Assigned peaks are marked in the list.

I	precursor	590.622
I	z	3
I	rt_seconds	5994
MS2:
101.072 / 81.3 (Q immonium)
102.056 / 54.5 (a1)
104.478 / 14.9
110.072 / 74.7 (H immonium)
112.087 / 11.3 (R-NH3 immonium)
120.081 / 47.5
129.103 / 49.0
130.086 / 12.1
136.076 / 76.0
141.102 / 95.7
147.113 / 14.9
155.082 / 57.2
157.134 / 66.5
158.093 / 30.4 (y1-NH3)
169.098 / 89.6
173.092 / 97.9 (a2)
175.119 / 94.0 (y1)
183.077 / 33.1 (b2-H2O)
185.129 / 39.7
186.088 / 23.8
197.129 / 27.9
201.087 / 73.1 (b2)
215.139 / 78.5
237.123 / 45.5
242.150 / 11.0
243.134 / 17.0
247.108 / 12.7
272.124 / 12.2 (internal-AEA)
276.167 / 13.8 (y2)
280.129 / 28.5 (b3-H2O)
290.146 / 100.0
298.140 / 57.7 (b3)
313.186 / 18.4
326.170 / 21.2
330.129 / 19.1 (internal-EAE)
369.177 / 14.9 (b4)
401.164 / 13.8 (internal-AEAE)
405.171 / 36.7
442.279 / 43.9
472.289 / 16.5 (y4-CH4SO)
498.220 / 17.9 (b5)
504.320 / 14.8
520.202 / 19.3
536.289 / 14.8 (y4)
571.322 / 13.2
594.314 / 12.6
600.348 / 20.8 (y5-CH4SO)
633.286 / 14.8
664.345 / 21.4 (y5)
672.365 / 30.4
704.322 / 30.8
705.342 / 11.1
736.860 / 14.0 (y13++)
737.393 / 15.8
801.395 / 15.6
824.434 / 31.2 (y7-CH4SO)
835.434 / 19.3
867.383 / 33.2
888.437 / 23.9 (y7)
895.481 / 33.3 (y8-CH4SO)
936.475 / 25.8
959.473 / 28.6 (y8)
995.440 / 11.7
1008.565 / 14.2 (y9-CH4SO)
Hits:
  EAPAEAEIASHQLM[Oxidation]TR - 99%
Modifications: oxidation on M14; Calculated monoisotopic mass: 1768.8414 Da; Matched intensity: 43%; Bonds covered: 10 of 15; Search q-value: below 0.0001; Observed mass: 1768.844 Da; Residues whose order the peaks leave open: E1-A2, A6-I8, S10-H11, L13-M14

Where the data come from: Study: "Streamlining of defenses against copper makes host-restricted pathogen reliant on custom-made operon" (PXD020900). The origin of the sample is Bordetella bronchiseptica. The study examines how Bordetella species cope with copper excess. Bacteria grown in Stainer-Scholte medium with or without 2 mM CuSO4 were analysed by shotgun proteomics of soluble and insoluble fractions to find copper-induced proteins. Recorded for this sample: material: cells; medium: Stainer-Scholte medium. Proteins were cut into peptides with trypsin. Which instrument? Q Exactive.